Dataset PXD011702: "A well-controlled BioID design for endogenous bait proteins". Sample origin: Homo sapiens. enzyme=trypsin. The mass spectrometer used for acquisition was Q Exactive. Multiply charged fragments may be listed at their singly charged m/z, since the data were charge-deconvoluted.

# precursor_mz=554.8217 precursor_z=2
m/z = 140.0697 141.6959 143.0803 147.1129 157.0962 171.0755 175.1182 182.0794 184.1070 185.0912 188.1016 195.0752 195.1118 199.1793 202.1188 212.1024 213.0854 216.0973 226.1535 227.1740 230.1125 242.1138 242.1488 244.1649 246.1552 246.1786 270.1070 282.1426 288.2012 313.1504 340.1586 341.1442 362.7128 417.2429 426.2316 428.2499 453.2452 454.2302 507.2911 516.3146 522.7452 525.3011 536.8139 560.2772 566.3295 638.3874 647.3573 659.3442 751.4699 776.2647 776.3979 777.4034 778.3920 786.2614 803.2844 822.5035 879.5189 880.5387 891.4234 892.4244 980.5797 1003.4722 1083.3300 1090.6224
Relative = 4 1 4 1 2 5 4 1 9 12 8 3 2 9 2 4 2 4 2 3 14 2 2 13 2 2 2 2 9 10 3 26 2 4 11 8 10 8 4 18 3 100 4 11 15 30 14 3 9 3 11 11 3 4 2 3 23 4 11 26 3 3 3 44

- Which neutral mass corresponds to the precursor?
  Computed: 1107.629 Da. Method: (m/z − 1.00728) × 2.

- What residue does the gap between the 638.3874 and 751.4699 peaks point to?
  With a residue mass of 113.0841, leucine or isoleucine (L/I) matches the gap of 113.0825.

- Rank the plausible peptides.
  QTGAILPPSPK
How sure: 99%

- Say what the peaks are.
  147.1129 → y1
157.0962 → internal-PS-28
185.0912 → internal-PS
195.1118 → internal-PP
199.1793 → internal-IL-28
202.1188 → a2
212.1024 → b2-18
213.0854 → b2-17
226.1535 → y2-18
227.1740 → internal-IL
230.1125 → b2
242.1488 → internal-GAI
244.1649 → y2
270.1070 → b3-17
282.1426 → internal-PPS
340.1586 → b4-18
341.1442 → b4-17
428.2499 → y4
453.2452 → b5-18
454.2302 → b5-17
507.2911 → y5-18
525.3011 → y5
566.3295 → b6-18
638.3874 → y6
751.4699 → y7
822.5035 → y8
879.5189 → y9
980.5797 → y10

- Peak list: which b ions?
  b2.

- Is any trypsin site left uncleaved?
  Missed sites: 0.

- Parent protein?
  Lipoamide acyltransferase component of branched-chain alpha-keto acid dehydrogenase complex, mitochondrial (DBT, P11182), residues 212 to 222.